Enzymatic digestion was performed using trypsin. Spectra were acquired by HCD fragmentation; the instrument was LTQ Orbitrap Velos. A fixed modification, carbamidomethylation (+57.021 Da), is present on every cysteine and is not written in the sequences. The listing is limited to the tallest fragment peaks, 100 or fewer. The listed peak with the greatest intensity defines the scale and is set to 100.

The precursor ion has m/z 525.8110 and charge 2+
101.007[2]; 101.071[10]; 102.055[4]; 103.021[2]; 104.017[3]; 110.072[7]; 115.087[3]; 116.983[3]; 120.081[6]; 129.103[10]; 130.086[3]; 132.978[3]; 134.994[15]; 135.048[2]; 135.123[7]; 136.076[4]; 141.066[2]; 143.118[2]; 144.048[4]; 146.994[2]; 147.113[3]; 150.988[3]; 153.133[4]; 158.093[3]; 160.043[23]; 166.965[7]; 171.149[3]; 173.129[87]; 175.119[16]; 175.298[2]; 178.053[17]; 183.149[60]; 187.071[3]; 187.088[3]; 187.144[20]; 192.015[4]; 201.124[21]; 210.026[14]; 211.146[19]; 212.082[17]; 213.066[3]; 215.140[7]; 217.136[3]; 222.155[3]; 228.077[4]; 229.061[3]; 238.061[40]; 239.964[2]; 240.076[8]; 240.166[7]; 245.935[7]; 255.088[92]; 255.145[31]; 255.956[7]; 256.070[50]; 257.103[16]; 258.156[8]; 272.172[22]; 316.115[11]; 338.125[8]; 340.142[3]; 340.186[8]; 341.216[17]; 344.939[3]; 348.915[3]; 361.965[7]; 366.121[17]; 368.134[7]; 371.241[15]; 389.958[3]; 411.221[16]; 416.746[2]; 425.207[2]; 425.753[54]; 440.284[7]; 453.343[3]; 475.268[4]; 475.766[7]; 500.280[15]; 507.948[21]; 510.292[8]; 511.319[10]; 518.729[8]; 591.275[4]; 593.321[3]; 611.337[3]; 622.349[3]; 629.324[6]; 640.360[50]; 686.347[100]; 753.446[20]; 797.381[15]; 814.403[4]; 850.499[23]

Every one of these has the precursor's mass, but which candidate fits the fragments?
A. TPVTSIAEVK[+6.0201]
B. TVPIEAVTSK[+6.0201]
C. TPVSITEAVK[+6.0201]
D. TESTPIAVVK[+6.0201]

The answer is TVPIEAVTSK[+6.0201], option B.

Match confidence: 99%
Peak identities:
102.06 → imm. E
135.12 → y1-H2O
153.13 → y1
173.13 → a2
201.12 → b2
222.16 → y2-H2O
240.17 → y2
340.19 → int(PIE)
341.22 → y3
411.22 → int(PIEA)
416.75 → y8-H2O++
425.75 → y8++
440.28 → y4
510.29 → int(PIEAV)
511.32 → y5
611.34 → b6
622.35 → y6-H2O
640.36 → y6
753.45 → y7
850.50 → y8